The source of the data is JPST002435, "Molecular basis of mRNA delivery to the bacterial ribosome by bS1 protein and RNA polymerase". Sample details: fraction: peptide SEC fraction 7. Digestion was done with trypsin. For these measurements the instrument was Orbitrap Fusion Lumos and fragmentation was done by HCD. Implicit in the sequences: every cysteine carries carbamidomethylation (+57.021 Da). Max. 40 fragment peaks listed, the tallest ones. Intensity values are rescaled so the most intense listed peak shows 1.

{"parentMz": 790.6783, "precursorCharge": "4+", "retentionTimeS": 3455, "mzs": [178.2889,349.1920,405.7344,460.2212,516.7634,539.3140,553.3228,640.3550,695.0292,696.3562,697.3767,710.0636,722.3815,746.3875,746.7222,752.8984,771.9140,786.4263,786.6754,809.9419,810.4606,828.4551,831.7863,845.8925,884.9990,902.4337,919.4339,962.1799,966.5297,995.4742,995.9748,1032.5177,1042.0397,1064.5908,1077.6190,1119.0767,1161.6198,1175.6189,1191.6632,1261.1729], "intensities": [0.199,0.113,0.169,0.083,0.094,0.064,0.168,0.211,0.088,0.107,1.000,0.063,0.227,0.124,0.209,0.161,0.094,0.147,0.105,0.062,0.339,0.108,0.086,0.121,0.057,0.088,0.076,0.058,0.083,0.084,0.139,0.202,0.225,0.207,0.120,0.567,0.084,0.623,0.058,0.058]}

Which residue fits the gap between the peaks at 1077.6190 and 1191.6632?
The residue mass of asparagine (N) is 114.0429, which matches the gap of 114.0442.

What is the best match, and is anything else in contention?
FKEYVHDIPVYLIVHDNPGLLGSGAHLR - 99%

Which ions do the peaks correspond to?
y_7 697.38
b_20(2+) 1175.62
b_19(2+) 1119.08
y_8 810.46
y_14(2+) 722.38
b_17(2+) 1042.04
y_6 640.36
b_19(3+) iso1 746.72
y_20(2+) 1064.59
b_8 1032.52
y_8(2+) 405.73
y_5 553.32
b_12(2+) 752.90
precursor-NH3(4+) 786.43
b_19(3+) 746.39
y_11 1077.62
y_7(2+) 349.19
y_16(2+) 828.46
b_11(2+) 696.36
precursor-NH3(4+) iso1 786.68
y_15(2+) 771.91
b_8(2+) 516.76
b_17(3+) 695.03
y_23(3+) 831.79
y_18(2+) 966.53
b_7(2+) 460.22
b_7 919.43
y_11(2+) 539.31
y_20(3+) 710.06
y_26(3+) 962.18
y_12 1191.66
y_17(2+) 885.00

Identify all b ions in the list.
b7, b8, b11, b12, b17, b19 and b20.